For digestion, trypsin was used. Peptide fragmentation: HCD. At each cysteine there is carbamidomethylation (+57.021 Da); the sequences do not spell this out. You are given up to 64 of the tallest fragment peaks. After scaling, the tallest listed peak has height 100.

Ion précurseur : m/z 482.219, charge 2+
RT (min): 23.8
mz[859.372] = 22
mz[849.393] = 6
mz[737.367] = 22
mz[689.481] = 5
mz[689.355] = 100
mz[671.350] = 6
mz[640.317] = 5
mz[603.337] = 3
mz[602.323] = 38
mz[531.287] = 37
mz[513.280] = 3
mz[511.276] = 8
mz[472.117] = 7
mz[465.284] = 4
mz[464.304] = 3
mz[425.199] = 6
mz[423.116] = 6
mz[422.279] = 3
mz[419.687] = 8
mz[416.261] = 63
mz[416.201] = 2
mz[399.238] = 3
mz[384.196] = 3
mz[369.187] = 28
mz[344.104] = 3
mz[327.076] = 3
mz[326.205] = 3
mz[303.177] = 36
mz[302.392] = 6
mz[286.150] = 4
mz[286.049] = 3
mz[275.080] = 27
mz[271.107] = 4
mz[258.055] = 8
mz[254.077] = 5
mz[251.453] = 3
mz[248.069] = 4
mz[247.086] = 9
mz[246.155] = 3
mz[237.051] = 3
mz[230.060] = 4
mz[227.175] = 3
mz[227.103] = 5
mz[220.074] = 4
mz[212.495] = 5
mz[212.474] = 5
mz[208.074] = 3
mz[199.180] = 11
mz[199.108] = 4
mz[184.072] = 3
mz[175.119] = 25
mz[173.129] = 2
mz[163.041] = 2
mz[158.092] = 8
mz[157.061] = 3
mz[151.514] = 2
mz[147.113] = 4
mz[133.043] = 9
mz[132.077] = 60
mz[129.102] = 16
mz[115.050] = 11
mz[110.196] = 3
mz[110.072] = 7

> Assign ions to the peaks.
175.119 → y1
246.155 → y2
303.177 → y3
416.261 → y4
531.287 → y5
602.323 → y6
689.355 → y7
849.393 → y8
425.199 → y8++
275.080 → b2
158.092 → y1-NH3
286.150 → y3-NH3
399.238 → y4-NH3
513.280 → y5-H2O
671.350 → y7-H2O
258.055 → b2-NH3
344.104 → b3-H2O
247.086 → a2
220.074 → internal-CS-CO
230.060 → internal-CS-H2O
248.069 → internal-CS
133.043 → C(cam) immonium
603.337 → y6 iso1

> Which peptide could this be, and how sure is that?
NCSADLGAR (near certain)

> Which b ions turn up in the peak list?
b2.

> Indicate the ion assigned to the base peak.
m/z 689.355 is identified as y7, representing the last 7 residues (SADLGAR), charge 1+.

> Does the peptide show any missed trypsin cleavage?
No missed sites.

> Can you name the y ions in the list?
y1, y2, y3, y4, y5, y6, y7 and y8.